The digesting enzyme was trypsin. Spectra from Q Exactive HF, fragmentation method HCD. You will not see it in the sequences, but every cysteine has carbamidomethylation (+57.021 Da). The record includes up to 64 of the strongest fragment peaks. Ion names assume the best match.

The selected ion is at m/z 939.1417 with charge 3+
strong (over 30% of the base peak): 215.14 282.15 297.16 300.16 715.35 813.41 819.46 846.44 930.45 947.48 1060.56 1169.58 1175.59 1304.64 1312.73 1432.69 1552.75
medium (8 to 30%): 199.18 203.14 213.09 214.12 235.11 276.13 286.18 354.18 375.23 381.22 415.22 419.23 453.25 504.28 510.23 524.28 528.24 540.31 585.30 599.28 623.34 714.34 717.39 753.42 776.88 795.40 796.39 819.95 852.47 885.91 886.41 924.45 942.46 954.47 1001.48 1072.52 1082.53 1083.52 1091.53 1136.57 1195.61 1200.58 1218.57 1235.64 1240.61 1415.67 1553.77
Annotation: 203.14 y2, 215.14 b2, 286.18 b3, 415.22 b4, 714.34 b7, 795.40 b8-H2O, 796.39 b8-NH3, 813.41 b8, 924.45 b9-H2O, 942.46 b9, 1091.53 b21-H2O^2+, 1218.57 b11
Possible identities:
1. TLAEGQNVEFEIQDGQKGPSAVNVTAI, probability 90%
Mods: none | Molecular formula: C121H195N33O44 | Precursor mass error: -0.1 ppm | Cleavages seen: 8 of 26 | Order taken from the database: T1-L2, G5-N7, F10-E11, I12-T25, A26-I27